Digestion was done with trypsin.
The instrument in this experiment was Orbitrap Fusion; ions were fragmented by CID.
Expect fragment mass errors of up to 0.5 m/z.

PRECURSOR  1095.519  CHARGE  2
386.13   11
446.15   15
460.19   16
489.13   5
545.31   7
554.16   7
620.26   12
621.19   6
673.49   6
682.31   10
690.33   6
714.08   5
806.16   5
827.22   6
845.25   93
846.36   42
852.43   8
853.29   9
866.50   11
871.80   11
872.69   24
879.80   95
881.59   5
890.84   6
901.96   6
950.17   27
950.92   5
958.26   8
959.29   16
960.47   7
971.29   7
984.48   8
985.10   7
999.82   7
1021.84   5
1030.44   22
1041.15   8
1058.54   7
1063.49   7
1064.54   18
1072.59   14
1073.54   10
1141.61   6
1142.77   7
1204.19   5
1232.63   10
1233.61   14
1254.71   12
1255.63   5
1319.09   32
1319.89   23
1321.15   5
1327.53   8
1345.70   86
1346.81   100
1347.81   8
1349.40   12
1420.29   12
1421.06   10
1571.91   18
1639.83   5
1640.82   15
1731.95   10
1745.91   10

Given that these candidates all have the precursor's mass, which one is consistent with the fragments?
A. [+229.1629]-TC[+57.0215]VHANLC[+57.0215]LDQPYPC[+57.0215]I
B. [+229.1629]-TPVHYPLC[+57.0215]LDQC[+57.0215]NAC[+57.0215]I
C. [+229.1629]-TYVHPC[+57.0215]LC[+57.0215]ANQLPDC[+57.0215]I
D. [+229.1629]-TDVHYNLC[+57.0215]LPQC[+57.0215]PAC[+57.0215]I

Answer: D
Ion types: b and y; matched: 2 for A, 4 for B, 3 for C and 15 for D.

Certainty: high, 99%
Identified fragments: y4 (460.19) | y5 +C[+57.0215] (620.26) | y7 +PQ (845.25) | y8 +L (958.26) | b2 +[+229.1629]-TD (446.15) | b3 +V (545.31) | b4 +H (682.31) | b6 +YN (959.29) | b7 +L (1072.59) | b8 +C[+57.0215] (1232.63) | b14^2+ (950.17) | b9-18 or y11-18 (1327.53) | y11 or b9 (1345.70) | y5 13C (621.19) | y7 13C (846.36) | b6 13C (960.47) | b7 13C (1073.54)